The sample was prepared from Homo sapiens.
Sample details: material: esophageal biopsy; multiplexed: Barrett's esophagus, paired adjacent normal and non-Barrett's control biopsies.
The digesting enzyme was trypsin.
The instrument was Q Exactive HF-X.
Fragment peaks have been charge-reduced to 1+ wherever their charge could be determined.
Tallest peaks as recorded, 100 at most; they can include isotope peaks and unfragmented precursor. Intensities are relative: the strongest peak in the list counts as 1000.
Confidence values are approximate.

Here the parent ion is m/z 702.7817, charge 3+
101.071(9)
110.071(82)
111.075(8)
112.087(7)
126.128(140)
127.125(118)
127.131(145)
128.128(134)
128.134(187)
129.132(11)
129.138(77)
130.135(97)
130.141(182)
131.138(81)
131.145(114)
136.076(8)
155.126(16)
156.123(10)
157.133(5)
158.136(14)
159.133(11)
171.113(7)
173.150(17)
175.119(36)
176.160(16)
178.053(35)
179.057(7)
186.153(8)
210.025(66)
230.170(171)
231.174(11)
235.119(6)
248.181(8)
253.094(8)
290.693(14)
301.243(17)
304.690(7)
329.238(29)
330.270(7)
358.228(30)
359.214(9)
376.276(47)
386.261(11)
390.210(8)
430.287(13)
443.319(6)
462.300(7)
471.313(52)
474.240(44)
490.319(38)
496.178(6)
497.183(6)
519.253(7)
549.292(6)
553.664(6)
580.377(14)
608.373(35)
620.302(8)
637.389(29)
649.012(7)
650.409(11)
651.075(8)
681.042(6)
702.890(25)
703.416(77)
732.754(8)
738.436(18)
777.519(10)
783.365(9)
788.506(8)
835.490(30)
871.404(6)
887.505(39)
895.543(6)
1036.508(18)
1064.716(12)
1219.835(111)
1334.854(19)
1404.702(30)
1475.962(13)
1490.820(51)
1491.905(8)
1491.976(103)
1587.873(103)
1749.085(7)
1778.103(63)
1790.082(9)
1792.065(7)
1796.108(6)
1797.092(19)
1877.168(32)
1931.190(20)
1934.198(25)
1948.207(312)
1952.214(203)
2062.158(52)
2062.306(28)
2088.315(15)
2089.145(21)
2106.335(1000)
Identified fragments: 376.276 is y1 +K[+229.1629], 1219.835 is y4 +K[+229.1629]EK[+229.1629], 1334.854 is y5 +D, 788.506 is y7++ +QI, 1778.103 is y9 +TT, 329.238 is b1 +[+229.1629]-V, 430.287 is b2 +T, 887.505 is b6, 301.243 is a1, 2106.335 is precursor, 101.071 is Imm-Q, 230.170 is whole tag, 126.128 is reporter ion, 127.125 is reporter ion, 127.131 is reporter ion, 128.128 is reporter ion, 128.134 is reporter ion, 129.132 is reporter ion, 129.138 is reporter ion, 130.135 is reporter ion, 130.141 is reporter ion, 131.138 is reporter ion, 131.145 is reporter ion, 231.174 is whole tag M+1
Putative IDs:
  [+229.1629]-VTTQIDK[+229.1629]EK[+229.1629]K[+229.1629] (good)
PTMs: a TMT 6/10/11-plex tag on the N-terminus, a TMT 6/10/11-plex tag on K7, a TMT 6/10/11-plex tag on K9 and a TMT 6/10/11-plex tag on K10 | Chemical formula: C83[13C]16H172N18[15N]4O26 | Theoretical neutral mass: 2105.3231 Da | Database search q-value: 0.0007 | Species: Homo sapiens